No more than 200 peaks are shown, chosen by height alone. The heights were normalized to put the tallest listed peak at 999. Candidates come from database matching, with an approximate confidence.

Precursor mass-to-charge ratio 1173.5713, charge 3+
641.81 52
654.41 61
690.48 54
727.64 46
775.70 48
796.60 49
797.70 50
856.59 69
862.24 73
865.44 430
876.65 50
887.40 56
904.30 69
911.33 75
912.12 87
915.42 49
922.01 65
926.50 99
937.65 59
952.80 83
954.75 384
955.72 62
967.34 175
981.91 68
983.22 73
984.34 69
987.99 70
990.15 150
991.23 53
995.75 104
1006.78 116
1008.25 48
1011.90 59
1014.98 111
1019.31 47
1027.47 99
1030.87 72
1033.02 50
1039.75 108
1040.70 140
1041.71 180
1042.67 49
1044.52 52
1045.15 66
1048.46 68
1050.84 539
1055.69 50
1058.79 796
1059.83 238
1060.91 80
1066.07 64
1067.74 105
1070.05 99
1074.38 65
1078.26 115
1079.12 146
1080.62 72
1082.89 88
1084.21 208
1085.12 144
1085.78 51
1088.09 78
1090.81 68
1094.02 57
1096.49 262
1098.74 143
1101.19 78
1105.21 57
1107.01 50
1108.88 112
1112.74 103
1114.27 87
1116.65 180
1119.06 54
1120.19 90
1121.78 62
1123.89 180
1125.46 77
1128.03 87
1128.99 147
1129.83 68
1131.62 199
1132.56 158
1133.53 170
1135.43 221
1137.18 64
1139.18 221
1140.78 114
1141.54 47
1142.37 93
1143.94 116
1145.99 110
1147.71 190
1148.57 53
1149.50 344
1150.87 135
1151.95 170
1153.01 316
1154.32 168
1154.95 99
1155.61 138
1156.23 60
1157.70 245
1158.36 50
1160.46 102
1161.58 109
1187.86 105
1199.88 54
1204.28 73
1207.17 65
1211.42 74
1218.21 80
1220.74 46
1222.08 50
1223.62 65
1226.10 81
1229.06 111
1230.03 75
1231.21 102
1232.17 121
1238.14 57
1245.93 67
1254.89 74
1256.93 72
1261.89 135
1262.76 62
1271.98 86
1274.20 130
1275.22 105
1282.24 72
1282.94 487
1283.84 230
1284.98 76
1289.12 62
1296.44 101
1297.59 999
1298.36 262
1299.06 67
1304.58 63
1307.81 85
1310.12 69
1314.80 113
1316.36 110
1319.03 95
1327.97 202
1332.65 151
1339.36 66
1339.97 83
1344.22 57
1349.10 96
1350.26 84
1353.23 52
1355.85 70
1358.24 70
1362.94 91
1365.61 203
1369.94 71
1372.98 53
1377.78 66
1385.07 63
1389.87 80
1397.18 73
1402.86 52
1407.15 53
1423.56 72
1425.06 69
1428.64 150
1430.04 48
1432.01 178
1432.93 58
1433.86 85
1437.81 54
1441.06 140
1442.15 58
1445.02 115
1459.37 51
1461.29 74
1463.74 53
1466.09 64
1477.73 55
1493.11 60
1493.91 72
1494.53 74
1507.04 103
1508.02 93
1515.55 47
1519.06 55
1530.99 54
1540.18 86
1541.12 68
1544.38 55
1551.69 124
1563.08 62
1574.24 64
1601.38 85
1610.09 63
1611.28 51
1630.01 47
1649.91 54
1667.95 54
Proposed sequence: AIVQEAENVGSTGALVQDGSFEQEPGSGATAVVDGK at M+1
Chance of being right: 40%
Other possibilities: AIVQEAENVGSTGALVQDGSFEQ[Deamidated]EPGSGATAVVDGK 30%; AIVQEAENVGSTGALVQ[Deamidated]DGSFEQEPGSGATAVVDGK 5%
Neutral mass: 3517.692 Da (M+1 peak)
Annotated peaks for the first candidate:
y12: 1058.79
y27^2: 1282.94
b9: 954.75
y22^2: 1096.49
y12 iso1: 1059.83
b14: 1327.97
y20^2: 990.15
b11: 1098.74
b15: 1441.06
y15 or y30-H2O^2: 1445.02
y21^2: 1039.75
y13: 1187.86
y24^2: 1160.46
b26^2: 1307.81
b13: 1256.93
b9 iso1: 955.72
b15 iso1: 1442.15
b12: 1199.88

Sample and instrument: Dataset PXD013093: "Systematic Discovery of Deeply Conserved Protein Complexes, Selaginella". Sample: Selaginella moellendorffii. Experimental condition: run type: fraction series; material: green tissue; extract: native protein extract, size exclusion chromatography; fraction: SEC fraction 04. Protease for the digest: trypsin. The spectra were recorded on Orbitrap Fusion Lumos. MS2 resolution: low (0.5 m/z tolerance).